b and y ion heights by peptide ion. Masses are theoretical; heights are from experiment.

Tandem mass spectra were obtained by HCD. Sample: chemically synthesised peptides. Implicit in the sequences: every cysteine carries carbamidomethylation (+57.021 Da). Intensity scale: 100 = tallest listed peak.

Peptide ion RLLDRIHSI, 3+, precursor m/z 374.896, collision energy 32
853.489 (2)[y(7)] 767.489 (5)[b(6)] 740.405 (3)[y(6)] 654.405 (2)[b(5)] 498.303 (33)[b(4)] 496.293 (12)[b(8)^2] 452.777 (56)[b(7)^2] 384.248 (21)[b(6)^2]
383.277 (9)[b(3)] 356.193 (3)[y(3)] 327.706 (100)[b(5)^2] 270.192 (14)[b(2)] 219.134 (20)[y(2)] 132.102 (25)[y(1)] 110.071 (67)[Imm-H]

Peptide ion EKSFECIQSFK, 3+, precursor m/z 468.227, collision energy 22
911.429 (3)[y(7)] 894.403 (4)[b(7)] 782.387 (33)[y(6)] 781.319 (18)[b(6)] 637.316 (6)[y(10)^2] 622.356 (53)[y(5)] 621.288 (8)[b(5)] 511.734 (2)[b(8)^2]
509.272 (100)[y(4)] 492.245 (32)[b(4)] 456.218 (11)[y(7)^2] 447.705 (3)[b(7)^2] 391.697 (25)[y(6)^2] 391.163 (6)[b(6)^2] 381.213 (40)[y(3)] 311.682 (12)[y(5)^2]
294.181 (7)[y(2)] 255.140 (8)[y(4)^2] 147.113 (8)[y(1)]

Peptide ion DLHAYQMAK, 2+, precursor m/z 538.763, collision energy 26
930.414 (7)[b(8)] 859.377 (8)[b(7)] 848.408 (12)[y(7)] 728.336 (7)[b(6)] 711.349 (39)[y(6)] 640.312 (14)[y(5)] 600.278 (3)[b(5)] 481.250 (20)[y(8)^2]
477.249 (2)[y(4)] 437.214 (8)[b(4)] 430.192 (2)[b(7)^2] 424.708 (100)[y(7)^2] 366.177 (24)[b(3)] 364.672 (1)[b(6)^2] 349.190 (3)[y(3)] 229.118 (2)[b(2)]
218.150 (6)[y(2)] 147.113 (8)[y(1)]

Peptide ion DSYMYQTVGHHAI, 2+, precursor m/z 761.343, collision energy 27
1156.557 (31)[y(10)] 1025.516 (100)[y(9)] 862.453 (44)[y(8)] 734.394 (70)[y(7)] 703.830 (24)[y(12)^2] 695.796 (35)[b(12)^2] 660.233 (13)[b(5)] 633.347 (26)[y(6)]
578.782 (33)[y(10)^2] 534.278 (53)[y(5)] 513.262 (28)[y(9)^2] 497.170 (45)[b(4)] 477.257 (10)[y(4)] 366.130 (91)[b(3)] 340.198 (23)[y(3)] 203.139 (5)[y(2)]
203.066 (8)[b(2)]

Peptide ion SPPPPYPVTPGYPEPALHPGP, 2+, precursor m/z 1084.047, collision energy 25
1885.948 (3)[y(18)] 1528.779 (5)[y(15)] 1231.611 (5)[y(12)] 1040.531 (7)[y(20)^2] 992.004 (100)[y(19)^2] 949.478 (13)[b(18)^2] 943.478 (7)[y(18)^2] 936.483 (2)[b(9)]
894.951 (4)[y(17)^2] 688.378 (5)[y(7)] 639.314 (5)[b(6)] 407.204 (3)[y(4)] 282.145 (5)[b(3)] 270.145 (5)[y(3)] 185.092 (3)[b(2)]

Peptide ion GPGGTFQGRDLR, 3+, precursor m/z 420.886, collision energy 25
602.315 (1)[y(11)^2] 553.789 (100)[y(10)^2] 525.278 (10)[y(9)^2] 496.767 (4)[y(8)^2] 446.243 (3)[y(7)^2] 288.203 (26)[y(2)] 212.103 (2)[b(3)] 175.119 (1)[y(1)]
155.081 (10)[b(2)]

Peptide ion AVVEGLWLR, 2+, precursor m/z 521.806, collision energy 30
872.499 (100)[y(7)] 773.430 (85)[y(6)] 755.409 (6)[b(7)] 644.388 (81)[y(5)] 587.366 (7)[y(4)] 569.329 (1)[b(6)] 474.282 (16)[y(3)] 456.245 (1)[b(5)]
436.753 (12)[y(7)^2] 399.224 (5)[b(4)] 288.203 (5)[y(2)] 270.181 (15)[b(3)] 175.119 (6)[y(1)] 171.113 (55)[b(2)]

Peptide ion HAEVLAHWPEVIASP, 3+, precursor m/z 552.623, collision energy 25
1269.637 (3)[b(11)] 944.474 (8)[b(8)] 770.899 (19)[b(14)^2] 758.394 (4)[b(7)] 727.383 (68)[b(13)^2] 691.864 (64)[b(12)^2] 635.322 (100)[b(11)^2] 621.336 (16)[b(6)]
585.788 (28)[b(10)^2] 550.298 (2)[b(5)] 521.267 (3)[b(9)^2] 472.741 (8)[b(8)^2] 437.214 (2)[b(4)] 379.701 (7)[b(7)^2] 338.146 (2)[b(3)] 274.140 (2)[y(3)]
209.103 (6)[b(2)] 203.103 (37)[y(2)] 116.071 (84)[y(1)]

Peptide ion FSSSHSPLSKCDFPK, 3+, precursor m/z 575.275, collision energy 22
930.432 (3)[b(9)] 881.419 (10)[y(7)] 843.400 (4)[b(8)] 794.387 (9)[y(6)] 788.875 (61)[y(14)^2] 745.359 (100)[y(13)^2] 740.830 (15)[b(13)^2] 701.843 (23)[y(12)^2]
667.296 (53)[b(12)^2] 666.292 (11)[y(5)] 658.327 (17)[y(11)^2] 633.263 (3)[b(6)] 589.797 (18)[y(10)^2] 441.213 (5)[y(7)^2] 422.203 (2)[b(8)^2] 397.697 (3)[y(6)^2]
391.234 (27)[y(3)] 333.649 (5)[y(5)^2] 322.140 (2)[b(3)] 317.135 (3)[b(6)^2] 244.166 (10)[y(2)] 235.108 (26)[b(2)] 147.113 (5)[y(1)]

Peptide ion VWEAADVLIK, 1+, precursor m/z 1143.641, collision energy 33
884.451 (39)[b(8)] 858.493 (12)[y(8)] 771.367 (77)[b(7)] 729.451 (16)[y(7)] 672.299 (100)[b(6)] 658.413 (17)[y(6)] 587.376 (25)[y(5)] 557.272 (21)[b(5)]
486.235 (45)[b(4)] 472.349 (39)[y(4)] 415.198 (40)[b(3)] 373.281 (26)[y(3)] 286.155 (31)[b(2)] 260.197 (12)[y(2)] 147.113 (6)[y(1)]

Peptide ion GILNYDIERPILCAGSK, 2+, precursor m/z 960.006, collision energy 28
1635.816 (7)[y(14)] 1628.846 (7)[b(14)] 1521.773 (7)[y(13)] 1397.779 (30)[b(12)] 1358.710 (33)[y(12)] 1284.695 (11)[b(11)] 1243.683 (33)[y(11)] 1130.599 (26)[y(10)]
1074.558 (33)[b(9)] 1001.556 (48)[y(9)] 931.496 (11)[y(16)^2] 886.954 (7)[b(16)^2] 874.954 (100)[y(15)^2] 845.455 (52)[y(8)] 818.412 (44)[y(14)^2] 761.390 (11)[y(13)^2]
635.318 (37)[y(6)] 622.345 (22)[y(11)^2] 561.303 (11)[b(5)] 522.234 (44)[y(5)] 398.240 (7)[b(4)] 362.203 (37)[y(4)] 291.166 (44)[y(3)] 284.197 (15)[b(3)]
234.145 (22)[y(2)] 171.113 (19)[b(2)] 147.113 (22)[y(1)]

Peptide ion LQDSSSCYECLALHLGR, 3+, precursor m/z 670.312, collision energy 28
1391.656 (2)[y(11)] 1231.625 (6)[y(10)] 1068.562 (11)[y(9)] 948.422 (8)[y(16)^2] 941.367 (3)[b(8)] 939.519 (11)[y(8)] 884.393 (100)[y(15)^2] 826.880 (28)[y(14)^2]
783.364 (20)[y(13)^2] 779.489 (10)[y(7)] 739.848 (21)[y(12)^2] 696.332 (12)[y(11)^2] 666.405 (21)[y(6)] 616.316 (8)[y(10)^2] 595.367 (18)[y(5)] 534.785 (3)[y(9)^2]
531.241 (2)[b(5)] 482.283 (29)[y(4)] 470.263 (4)[y(8)^2] 444.209 (2)[b(4)] 357.177 (11)[b(3)] 345.224 (16)[y(3)] 333.706 (2)[y(6)^2] 298.187 (2)[y(5)^2]
242.150 (42)[b(2)] 241.645 (3)[y(4)^2] 232.140 (15)[y(2)] 175.119 (3)[y(1)]